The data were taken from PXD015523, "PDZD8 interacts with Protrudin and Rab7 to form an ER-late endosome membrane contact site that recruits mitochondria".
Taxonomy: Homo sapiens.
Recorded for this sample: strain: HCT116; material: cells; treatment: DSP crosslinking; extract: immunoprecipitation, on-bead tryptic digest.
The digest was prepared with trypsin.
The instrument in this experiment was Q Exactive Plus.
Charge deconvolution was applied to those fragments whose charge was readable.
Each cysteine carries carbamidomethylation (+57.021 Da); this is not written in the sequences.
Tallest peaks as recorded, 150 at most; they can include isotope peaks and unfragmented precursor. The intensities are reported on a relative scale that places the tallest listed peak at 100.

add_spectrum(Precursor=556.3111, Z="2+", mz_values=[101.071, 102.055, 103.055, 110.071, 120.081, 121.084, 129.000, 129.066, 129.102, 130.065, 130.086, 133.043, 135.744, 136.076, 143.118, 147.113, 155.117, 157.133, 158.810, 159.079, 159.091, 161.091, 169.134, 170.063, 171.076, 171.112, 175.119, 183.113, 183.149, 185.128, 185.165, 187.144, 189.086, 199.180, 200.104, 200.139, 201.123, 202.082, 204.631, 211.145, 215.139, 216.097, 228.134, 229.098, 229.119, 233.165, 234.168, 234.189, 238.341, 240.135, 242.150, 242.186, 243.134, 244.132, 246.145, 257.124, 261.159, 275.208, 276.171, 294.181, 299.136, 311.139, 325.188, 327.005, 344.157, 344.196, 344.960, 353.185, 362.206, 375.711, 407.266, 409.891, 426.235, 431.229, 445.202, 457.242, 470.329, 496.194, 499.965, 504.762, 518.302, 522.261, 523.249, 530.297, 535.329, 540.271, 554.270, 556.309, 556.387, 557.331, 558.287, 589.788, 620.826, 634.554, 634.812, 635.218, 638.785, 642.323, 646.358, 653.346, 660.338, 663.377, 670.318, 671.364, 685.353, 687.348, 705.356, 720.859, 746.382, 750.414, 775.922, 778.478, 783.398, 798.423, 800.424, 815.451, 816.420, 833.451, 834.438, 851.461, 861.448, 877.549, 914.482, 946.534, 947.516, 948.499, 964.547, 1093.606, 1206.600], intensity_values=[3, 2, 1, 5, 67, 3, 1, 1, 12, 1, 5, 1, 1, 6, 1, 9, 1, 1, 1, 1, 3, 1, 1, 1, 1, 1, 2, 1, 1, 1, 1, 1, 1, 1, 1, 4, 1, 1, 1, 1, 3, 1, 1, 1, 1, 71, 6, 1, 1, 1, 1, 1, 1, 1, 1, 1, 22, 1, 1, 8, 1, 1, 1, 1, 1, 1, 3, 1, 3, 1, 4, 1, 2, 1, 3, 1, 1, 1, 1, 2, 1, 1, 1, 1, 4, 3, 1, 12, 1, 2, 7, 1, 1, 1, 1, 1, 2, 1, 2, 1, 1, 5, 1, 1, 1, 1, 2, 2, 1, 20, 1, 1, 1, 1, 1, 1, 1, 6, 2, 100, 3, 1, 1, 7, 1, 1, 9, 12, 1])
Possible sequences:
1. FLTSQQLFK (secure, 99%)
Modified residues: none
Elemental formula: C53H82N12O14
Theoretical neutral mass: 1110.6073 Da
Matched intensity: 81%
Source protein: Brefeldin A-inhibited guanine nucleotide-exchange protein 1 (ARFGEF1, Q9Y6D6)
Organism: Homo sapiens
Order not shown by the fragments: none
Fragment ions:
Q immonium 101.071
F immonium 120.081
F immonium isotope 121.084
y1-H2O 129.102
y1-NH3 130.086
y1 147.113
int(TS-CO) 161.091
int(TS-H2O) 171.076
int(LT-CO) 187.144
int(TS) 189.086
int(LT) 215.139
int(SQ) 216.097
a2 233.165
a2 isotope 234.168
int(QL) 242.150
int(QQ) 257.124
b2 261.159
y2-H2O 276.171
y2 294.181
int(SQQ) 344.157
b3-H2O 344.196
b3 362.206
y6++ 375.711
y3 407.266
y7++ 426.235
b4-H2O 431.229
int(TSQQ) 445.202
int(SQQL) 457.242
y4-NH3 518.302
y4 535.329
parent++ 556.309
y5-NH3 646.358
y5 663.377
b6-H2O 687.348
b6 705.356
y6 750.414
b7-H2O 800.424
y7-H2O 833.451
y7-NH3 834.438
y7 851.461
y8-H2O 946.534
y8 964.547